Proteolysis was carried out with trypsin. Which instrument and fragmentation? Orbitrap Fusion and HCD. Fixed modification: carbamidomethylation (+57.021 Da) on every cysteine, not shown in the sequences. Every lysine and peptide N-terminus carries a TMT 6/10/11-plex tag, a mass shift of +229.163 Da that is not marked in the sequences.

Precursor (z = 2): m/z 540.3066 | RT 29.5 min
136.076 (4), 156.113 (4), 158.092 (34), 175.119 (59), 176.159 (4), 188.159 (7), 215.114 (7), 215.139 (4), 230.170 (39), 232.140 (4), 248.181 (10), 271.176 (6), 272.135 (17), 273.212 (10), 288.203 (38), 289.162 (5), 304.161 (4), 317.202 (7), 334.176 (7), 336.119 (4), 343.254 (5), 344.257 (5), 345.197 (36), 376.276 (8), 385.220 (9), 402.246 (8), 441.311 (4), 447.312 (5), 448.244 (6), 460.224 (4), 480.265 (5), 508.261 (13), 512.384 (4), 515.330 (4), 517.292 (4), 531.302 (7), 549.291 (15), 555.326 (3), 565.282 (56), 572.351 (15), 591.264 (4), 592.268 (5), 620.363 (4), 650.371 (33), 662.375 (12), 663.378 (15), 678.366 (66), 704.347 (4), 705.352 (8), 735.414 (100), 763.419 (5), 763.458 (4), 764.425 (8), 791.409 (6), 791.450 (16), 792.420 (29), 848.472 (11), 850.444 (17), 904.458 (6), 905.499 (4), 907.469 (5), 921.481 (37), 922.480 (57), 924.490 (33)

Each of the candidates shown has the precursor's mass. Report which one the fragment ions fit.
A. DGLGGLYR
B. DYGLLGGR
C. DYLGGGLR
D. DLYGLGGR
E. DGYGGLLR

Option B.

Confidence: confident, 99%
Ions assigned: [(175.119, "y1 +R"), (232.140, "y2 +G"), (289.162, "y3 +G"), (402.246, "y4 +L"), (515.330, "y5 +L"), (572.351, "y6 +G"), (735.414, "y7 +Y"), (345.197, "b1 +D"), (508.261, "b2 +Y"), (565.282, "b3 +G"), (678.366, "b4 +L"), (791.450, "b5 +L"), (848.472, "b6 +G"), (905.499, "b7 +G"), (158.092, "y1-NH3"), (215.114, "y2-NH3"), (272.135, "y3-NH3"), (385.220, "y4-NH3"), (555.326, "y6-NH3"), (317.202, "a1"), (480.265, "a2"), (650.371, "a4"), (763.458, "a5"), (531.302, "p-H2O 2+"), (334.176, "int YGL"), (136.076, "imm(Y)"), (230.170, "whole tag")]